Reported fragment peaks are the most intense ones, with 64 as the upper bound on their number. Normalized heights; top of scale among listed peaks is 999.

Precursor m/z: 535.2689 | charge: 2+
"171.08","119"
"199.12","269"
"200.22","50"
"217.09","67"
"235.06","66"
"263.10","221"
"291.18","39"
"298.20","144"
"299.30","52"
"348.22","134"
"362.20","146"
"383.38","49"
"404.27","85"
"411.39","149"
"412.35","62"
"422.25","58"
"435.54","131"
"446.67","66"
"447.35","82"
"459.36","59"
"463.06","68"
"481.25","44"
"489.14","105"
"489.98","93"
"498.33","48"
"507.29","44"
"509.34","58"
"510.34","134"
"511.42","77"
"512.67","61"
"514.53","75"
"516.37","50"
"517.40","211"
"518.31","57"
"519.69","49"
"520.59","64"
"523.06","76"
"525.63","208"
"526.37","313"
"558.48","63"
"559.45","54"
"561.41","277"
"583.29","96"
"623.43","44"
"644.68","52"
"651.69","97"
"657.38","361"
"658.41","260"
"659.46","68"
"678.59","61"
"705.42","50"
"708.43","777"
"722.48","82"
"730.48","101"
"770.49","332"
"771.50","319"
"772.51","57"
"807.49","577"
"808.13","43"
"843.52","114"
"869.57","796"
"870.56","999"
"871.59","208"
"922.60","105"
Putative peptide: FDVFNVGSGK
Certainty: 99%
Chemical formula: C49H72N12O15
Error: -0.7 ppm
Explained intensity: 31%
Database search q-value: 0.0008
Measured neutral mass: 1068.523 Da
Residues the ladder does not order: S8-K10
Peaks accounted for:
a2+ 235.06
b2+ 263.10
y3+ 291.18
y4+ 348.22
b3+ 362.20
y8++ 404.27
y5+ 447.35
a4+ 481.25
b4+ 509.34
precursor-H2O++ 526.37
y6+ 561.41
b5+ 623.43
b6-NH3+ 705.42
y7+ 708.43
b6+ 722.48
y8+ 807.49
y9+ 922.60

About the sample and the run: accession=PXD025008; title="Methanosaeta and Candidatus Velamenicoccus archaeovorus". Protease for the digest: trypsin. Instrument: LTQ Orbitrap Velos (fragmentation by CID). The fragment scans are low resolution (about ±0.5 m/z).